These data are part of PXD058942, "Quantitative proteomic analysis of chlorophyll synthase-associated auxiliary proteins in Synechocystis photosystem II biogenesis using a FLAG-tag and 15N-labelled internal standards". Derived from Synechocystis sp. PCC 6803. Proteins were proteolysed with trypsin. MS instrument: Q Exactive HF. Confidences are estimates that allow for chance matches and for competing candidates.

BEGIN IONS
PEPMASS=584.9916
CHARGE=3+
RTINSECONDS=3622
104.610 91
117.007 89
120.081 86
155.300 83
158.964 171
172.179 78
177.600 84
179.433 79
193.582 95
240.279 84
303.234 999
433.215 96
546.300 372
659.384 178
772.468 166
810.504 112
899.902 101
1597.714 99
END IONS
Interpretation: VNPETGNGIVLLLSGNR, probability 0.90
Modified residues: none; Formula: C75H129N23O25; Explained intensity: 27%; Species: Synechocystis sp.
Peak annotations:
m/z 433.215: y4+
m/z 546.300: y5+ +L
m/z 659.384: y6+ +L
m/z 772.468: y7+ +L